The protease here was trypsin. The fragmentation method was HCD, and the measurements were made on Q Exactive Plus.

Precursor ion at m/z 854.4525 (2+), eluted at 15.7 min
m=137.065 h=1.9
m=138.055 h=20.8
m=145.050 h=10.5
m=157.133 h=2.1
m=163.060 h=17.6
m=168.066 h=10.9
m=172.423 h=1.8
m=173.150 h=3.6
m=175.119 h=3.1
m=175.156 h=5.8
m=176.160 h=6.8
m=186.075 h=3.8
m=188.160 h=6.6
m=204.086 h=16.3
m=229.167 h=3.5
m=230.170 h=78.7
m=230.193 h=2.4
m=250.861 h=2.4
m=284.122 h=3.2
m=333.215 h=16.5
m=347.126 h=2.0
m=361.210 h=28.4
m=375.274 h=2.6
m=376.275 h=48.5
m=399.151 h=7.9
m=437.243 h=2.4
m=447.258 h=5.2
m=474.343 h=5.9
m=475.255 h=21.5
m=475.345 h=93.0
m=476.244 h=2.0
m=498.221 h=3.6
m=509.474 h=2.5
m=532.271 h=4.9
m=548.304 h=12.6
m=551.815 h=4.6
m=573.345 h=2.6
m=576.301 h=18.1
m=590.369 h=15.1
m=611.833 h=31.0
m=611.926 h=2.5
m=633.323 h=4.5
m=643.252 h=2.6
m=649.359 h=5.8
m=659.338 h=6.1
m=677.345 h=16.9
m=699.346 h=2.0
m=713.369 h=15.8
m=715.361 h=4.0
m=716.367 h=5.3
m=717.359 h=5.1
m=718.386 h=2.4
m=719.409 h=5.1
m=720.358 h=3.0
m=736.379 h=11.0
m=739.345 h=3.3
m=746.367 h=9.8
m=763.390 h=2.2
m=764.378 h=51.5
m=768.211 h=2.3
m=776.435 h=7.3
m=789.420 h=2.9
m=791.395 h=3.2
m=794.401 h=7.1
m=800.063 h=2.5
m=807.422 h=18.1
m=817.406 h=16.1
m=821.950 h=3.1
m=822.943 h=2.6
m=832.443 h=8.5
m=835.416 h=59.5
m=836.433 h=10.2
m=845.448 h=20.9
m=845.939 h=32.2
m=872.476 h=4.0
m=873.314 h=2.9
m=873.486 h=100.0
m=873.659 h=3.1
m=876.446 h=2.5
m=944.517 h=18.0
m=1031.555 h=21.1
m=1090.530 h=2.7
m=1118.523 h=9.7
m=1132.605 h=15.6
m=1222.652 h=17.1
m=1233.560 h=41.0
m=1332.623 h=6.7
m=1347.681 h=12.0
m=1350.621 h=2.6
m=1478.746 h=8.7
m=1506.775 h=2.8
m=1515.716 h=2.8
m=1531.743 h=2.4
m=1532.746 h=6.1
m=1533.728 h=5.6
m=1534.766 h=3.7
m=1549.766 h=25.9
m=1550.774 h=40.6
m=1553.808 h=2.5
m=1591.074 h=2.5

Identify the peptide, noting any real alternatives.
#1 [TMT6plex]-MNTTSAPGEDVK[TMT6plex] 0.99

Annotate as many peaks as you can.
cleaved tag 230.170, PGE internal 284.122, a1+ 333.215, b1+ 361.210, y1+ 376.275, PGED internal 399.151, y6++ 437.243, a2+ 447.258, b2+ 475.255, y2+ 475.345, PGEDV internal 498.221, a3+ 548.304, y3-NH3+ 573.345, b3+ 576.301, y3+ 590.369, b4-H2O+ 659.338, b4+ 677.345, y4+ 719.409, a5+ 736.379, b5-H2O+ 746.367, b5+ 764.378, y5+ 776.435, a6+ 807.422, b6-H2O+ 817.406, b6+ 835.416, precursor-H2O++ 845.448, precursor-NH3++ 845.939, y6+ 873.486, y7+ 944.517, y8+ 1031.555, a9+ 1090.530, b9+ 1118.523, y9+ 1132.605, b10+ 1233.560, b11+ 1332.623, y11+ 1347.681

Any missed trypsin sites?
No site was missed.